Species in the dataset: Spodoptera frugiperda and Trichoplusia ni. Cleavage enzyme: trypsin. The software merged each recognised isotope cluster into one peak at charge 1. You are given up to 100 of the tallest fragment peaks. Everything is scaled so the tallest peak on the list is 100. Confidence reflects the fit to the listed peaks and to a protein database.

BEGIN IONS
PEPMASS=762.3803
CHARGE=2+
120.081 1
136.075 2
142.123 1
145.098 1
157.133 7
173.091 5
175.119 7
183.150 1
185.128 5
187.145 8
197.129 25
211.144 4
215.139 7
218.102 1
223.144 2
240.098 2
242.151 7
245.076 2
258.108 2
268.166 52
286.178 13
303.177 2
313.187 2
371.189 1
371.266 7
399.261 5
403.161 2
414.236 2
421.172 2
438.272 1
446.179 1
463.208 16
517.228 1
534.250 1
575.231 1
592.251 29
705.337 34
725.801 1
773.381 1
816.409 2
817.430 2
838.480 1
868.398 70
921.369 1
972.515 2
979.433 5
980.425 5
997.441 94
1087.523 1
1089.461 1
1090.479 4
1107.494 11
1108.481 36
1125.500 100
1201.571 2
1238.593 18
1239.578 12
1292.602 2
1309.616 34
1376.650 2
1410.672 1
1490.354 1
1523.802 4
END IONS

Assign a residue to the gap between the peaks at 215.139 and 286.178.
A difference of 71.039 is observed; it matches alanine (A), residue mass 71.037.

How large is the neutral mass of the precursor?
1522.746 Da, which is the difference m/z − 1.00728 multiplied by 2.

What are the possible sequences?
LTALQEYIEC(cam)QR (high, 99%)

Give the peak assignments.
[(1125.500, "y8"), (997.441, "y7"), (868.398, "y6"), (268.166, "b3-18"), (1108.481, "y8-17"), (705.337, "y5"), (1309.616, "y10"), (592.251, "y4"), (197.129, "b2-18"), (1238.593, "y9"), (463.208, "y3"), (286.178, "b3"), (1107.494, "y8-18"), (187.145, "a2"), (371.266, "a4"), (242.151, "LQ internal"), (215.139, "b2"), (175.119, "y1"), (157.133, "AL-28 internal"), (185.128, "AL internal"), (980.425, "y7-17"), (173.091, "TA internal"), (399.261, "b4"), (979.433, "y7-18"), (1292.602, "y10-17"), (258.108, "QE internal"), (313.187, "ALQ internal"), (303.177, "y2"), (240.098, "QE-18 internal"), (403.161, "QEY-18 internal"), (136.075, "immonium Y"), (421.172, "QEY internal"), (414.236, "TALQ internal"), (446.179, "y3-17"), (1410.672, "y11"), (575.231, "y4-17"), (145.098, "TA-28 internal")]

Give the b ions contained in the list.
b2, b3 and b4.

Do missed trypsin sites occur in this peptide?
Zero missed sites.